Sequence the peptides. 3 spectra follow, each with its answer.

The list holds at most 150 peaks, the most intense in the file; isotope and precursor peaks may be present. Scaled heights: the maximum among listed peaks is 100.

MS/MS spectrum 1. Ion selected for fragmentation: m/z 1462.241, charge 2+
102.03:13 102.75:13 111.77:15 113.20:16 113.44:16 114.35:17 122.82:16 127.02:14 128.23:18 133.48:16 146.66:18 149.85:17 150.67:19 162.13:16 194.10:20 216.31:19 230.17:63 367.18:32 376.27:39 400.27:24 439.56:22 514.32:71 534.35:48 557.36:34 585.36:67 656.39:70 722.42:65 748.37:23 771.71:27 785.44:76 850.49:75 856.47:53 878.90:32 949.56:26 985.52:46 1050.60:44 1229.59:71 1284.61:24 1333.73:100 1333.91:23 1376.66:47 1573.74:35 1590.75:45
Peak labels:
230.17 whole tag
376.27 y1
400.27 b2
514.32 b3
534.35 y3
557.36 a4
585.36 b4
656.39 b5
722.42 y5
785.44 b6
850.49 y6
856.47 b7
949.56 y7
985.52 b8
1050.60 y8
1229.59 b10
1333.73 y10
1376.66 b11
1573.74 b13-NH3
1590.75 b13
Sequence: (tmt)-GLNAAEAEEDFVDPWTVQTSSAK(tmt) - 99%
Mods: a TMT 6/10/11-plex tag on the N-terminus and a TMT 6/10/11-plex tag on K23; Formula: C123[13C]8H201N29[15N]2O44; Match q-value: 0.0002; Protein match: Tryptophan--tRNA ligase, cytoplasmic (WARS1, A0A8C0MJL8); Taxon: Canis lupus; Observed mass: 2922.467 Da

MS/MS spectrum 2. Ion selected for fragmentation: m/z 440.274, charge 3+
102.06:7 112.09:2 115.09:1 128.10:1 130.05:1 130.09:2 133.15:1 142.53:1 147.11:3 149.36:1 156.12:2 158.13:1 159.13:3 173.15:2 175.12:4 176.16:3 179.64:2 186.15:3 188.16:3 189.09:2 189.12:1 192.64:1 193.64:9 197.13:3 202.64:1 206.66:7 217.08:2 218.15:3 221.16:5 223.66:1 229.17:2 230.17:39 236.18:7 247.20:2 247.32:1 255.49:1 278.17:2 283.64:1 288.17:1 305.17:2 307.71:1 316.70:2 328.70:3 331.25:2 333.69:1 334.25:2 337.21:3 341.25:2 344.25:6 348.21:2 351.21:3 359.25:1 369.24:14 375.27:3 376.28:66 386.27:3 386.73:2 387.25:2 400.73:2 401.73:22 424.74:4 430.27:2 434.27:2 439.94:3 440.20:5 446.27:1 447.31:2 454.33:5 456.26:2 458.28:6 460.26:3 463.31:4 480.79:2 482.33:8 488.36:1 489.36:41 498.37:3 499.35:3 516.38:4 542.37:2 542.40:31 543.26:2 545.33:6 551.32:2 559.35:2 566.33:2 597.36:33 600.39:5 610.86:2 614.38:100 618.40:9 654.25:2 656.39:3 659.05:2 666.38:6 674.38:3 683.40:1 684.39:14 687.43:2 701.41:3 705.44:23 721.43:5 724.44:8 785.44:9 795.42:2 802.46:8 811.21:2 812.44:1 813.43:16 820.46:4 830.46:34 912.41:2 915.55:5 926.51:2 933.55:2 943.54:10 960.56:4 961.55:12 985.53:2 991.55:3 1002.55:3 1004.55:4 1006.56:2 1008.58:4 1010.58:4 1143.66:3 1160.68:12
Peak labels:
102.06 Imm-E
112.09 Imm-R-NH3
189.09 internal-SE-CO
193.64 b1++
217.08 internal-SE
230.17 whole tag
351.21 b4++
359.25 y1-NH3
376.28 y1
386.27 b1
434.27 prec-H2O+++
482.33 b2-NH3
489.36 y2
597.36 b3-NH3
600.39 y3-H2O
614.38 b3
618.40 y3
683.40 b4-H2O
684.39 b4-NH3
687.43 y4-H2O
701.41 b4
705.44 y4
802.46 a5
812.44 b5-H2O
813.43 b5-NH3
820.46 y5
830.46 b5
915.55 a6
926.51 b6-NH3
933.55 y6
943.54 b6
Sequence: (tmt)-RLDSELK(tmt) - 99%
Mods: a TMT 6/10/11-plex tag on the N-terminus and a TMT 6/10/11-plex tag on K7; Formula: C52[13C]8H105N13[15N]2O17; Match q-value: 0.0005; Observed mass: 1317.800 Da

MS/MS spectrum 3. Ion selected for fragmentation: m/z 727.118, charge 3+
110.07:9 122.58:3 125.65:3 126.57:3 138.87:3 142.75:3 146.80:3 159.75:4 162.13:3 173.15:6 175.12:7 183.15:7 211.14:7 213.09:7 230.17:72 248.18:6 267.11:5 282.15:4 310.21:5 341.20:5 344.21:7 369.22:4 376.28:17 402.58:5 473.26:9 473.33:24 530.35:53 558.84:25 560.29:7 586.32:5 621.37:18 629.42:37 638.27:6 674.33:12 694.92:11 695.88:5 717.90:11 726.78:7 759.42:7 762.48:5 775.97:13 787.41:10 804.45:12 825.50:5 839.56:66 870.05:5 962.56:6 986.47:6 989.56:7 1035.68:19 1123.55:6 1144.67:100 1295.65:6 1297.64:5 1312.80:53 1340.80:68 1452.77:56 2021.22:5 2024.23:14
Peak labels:
183.15 internal-PI-CO
211.14 internal-PI
230.17 whole tag
310.21 internal-VPI
344.21 b1
376.28 y1
473.26 b2
473.33 y2
530.35 y3
560.29 b3
621.37 b7++
629.42 y4
674.33 b4
759.42 a5
775.97 b10++
787.41 b5
825.50 b11++
839.56 y6
1035.68 y8
1144.67 b6
1312.80 a8
1340.80 b8
Sequence: (tmt)-NESNLK(tmt)PVPIVGPK(tmt) - 99%
Mods: a TMT 6/10/11-plex tag on the N-terminus, a TMT 6/10/11-plex tag on K6 and a TMT 6/10/11-plex tag on K14; Formula: C91[13C]12H174N21[15N]3O26; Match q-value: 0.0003; Protein match: Saccharopine dehydrogenase-like oxidoreductase (SCCPDH, A0A8C0NDG8); Taxon: Canis lupus; Observed mass: 2178.332 Da

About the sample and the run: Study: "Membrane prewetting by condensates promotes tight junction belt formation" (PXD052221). This one is from Canis lupus familiaris. Time-resolved APEX2 proximity proteomics of ZO-1 in MDCK-II cells after a calcium switch, to follow how tight junction composition changes during belt assembly. Samples are compared with the calcium-depleted state (time zero) using TMT10plex labelling. The proteins had been digested by trypsin. The experiment used Orbitrap Fusion Lumos as its mass spectrometer.